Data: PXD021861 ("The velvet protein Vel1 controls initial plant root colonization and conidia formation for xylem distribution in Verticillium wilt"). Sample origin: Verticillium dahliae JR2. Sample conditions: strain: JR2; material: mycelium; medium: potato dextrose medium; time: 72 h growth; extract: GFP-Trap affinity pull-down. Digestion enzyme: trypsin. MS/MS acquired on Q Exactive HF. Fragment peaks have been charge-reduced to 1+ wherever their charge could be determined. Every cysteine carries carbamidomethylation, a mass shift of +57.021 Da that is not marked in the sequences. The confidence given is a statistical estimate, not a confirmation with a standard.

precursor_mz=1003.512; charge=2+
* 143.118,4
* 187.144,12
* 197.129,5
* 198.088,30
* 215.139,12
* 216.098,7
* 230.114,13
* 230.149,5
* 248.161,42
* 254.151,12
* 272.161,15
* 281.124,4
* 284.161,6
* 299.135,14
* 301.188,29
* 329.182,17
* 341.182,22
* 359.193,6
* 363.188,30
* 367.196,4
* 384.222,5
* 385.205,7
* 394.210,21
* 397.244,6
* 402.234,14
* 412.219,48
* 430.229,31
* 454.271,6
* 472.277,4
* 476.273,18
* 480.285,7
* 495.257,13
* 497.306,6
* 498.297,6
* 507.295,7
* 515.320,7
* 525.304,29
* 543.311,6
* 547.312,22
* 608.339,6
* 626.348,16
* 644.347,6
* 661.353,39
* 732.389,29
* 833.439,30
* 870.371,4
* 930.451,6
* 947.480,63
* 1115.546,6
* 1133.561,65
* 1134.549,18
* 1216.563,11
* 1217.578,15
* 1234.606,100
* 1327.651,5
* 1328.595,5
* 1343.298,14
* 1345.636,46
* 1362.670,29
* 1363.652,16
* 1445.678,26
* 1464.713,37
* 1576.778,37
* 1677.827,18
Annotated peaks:
| m/z | ion |
|---|---|
| 1234.606 | y11 |
| 1133.561 | y10 |
| 947.480 | y9 |
| 412.219 | b5-H2O |
| 1345.636 | y12-NH3 |
| 248.161 | y2 |
| 661.353 | y6 |
| 1576.778 | y14 |
| 430.229 | b5 |
| 363.188 | y3 |
| 198.088 | b3-H2O |
| 833.439 | y8 |
| 1362.670 | y12 |
| 732.389 | y7 |
| 525.304 | b6-H2O |
| 301.188 | a4 |
| 547.312 | y5 |
| 1677.827 | y15 |
| 476.273 | y4 |
| 329.182 | b4 |
| 626.348 | b7-H2O |
| 1217.578 | y11-NH3 |
| 272.161 | int(GLT) |
| 402.234 | a5 |
| 230.114 | int(TQ) |
| 215.139 | int(LT) |
| 187.144 | int(LT-CO) |
| 254.151 | int(GLT-H2O) |
| 515.320 | a6 |
| 216.098 | b3 |
| 543.311 | b6 |
| 1115.546 | y10-H2O |
| 930.451 | y9-NH3 |
| 359.193 | int(SGLT) |
| 197.129 | int(LT-H2O) |
| 230.149 | y2-H2O |
| 1327.651 | b13-H2O |
Call: ASGLTLTQTWNTANALDTK - high, 99%
Modifications: none
Theoretical neutral mass: 2005.0116 Da
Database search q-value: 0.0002
Protein match: Mitochondrial outer membrane protein porin (BJF96_g2586, A0A2J8DCR5)
Neutral mass: 2005.009 Da
Order taken from the database: A1-G3, T18-K19